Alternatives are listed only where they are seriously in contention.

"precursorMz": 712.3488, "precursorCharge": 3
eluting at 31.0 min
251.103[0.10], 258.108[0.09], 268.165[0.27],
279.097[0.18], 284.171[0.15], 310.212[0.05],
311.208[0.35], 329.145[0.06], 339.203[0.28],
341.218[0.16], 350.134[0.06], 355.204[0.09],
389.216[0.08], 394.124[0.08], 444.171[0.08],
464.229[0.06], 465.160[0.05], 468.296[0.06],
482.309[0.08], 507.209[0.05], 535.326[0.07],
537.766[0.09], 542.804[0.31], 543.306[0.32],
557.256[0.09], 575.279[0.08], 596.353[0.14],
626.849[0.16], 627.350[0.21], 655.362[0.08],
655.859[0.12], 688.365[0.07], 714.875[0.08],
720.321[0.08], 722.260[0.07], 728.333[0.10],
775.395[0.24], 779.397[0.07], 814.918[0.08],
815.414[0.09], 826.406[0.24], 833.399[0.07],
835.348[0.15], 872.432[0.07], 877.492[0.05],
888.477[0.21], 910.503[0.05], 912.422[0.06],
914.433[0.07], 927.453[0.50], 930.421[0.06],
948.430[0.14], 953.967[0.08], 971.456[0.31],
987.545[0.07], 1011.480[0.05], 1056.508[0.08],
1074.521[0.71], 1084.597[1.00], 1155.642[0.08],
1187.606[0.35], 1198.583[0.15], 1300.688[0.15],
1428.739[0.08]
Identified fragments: 284.171 y2 +HK | 355.204 y3 +A | 468.296 y4 +L | 596.353 y6 +GA | 826.406 y8 +DD | 927.453 y9 +T | 464.229 y9²⁺ | 1074.521 y10 +F | 537.766 y10²⁺ | 1187.606 y11 +L | 1300.688 y12 +L | 1428.739 y14 +GA | 714.875 y14²⁺ | 779.397 y15²⁺ +E | 814.918 y16²⁺ +A | 872.432 y17²⁺ +D | 953.967 y18²⁺ +Y | 1011.480 y19²⁺ +D | 507.209 b4 | 835.348 b8 | 948.430 b9 +L | 1056.508 y10-H2O | 930.421 b9-H2O | 258.108 internal AEG | 329.145 internal AEGA | 350.134 internal YDA | 394.124 internal DYD | 465.160 internal DYDA | 815.414 y16²⁺ M+1
Top candidate: LDYDAEGALLFTDDGALAHK - firm, 99%
Modifications: none
Formula: C95H143N23O33
Theoretical neutral mass: 2134.0219 Da
Mass error: +1.3 ppm
Explained intensity: 41%
Bond coverage: 15 of 19
Protein match: Pseudouridine synthase (rluB, Q1D5Q2)
Residues: 105-124
Organism: Myxococcus xanthus
Precursor neutral mass: 2134.025 Da
Likely also present: LGPAPVISLADVDR, charge 2, m/z 711.90; its peaks: 268.165 b3 | 339.203 b4 | 389.216 y3 | 535.326 b6 | 575.279 y5 | 688.365 y6 | 775.395 y7 | 888.477 y8 | 987.545 y9 | 1084.597 y10 | 1155.642 y11

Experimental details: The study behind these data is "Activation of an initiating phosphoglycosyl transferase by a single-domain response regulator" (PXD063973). The analysed material came from Myxococcus xanthus DK 1622. Conditions of this sample: strain: DK1622 background; material: cells. Protein cleavage by trypsin. Fragmentation was carried out by HCD, with Orbitrap Exploris 480 as the instrument.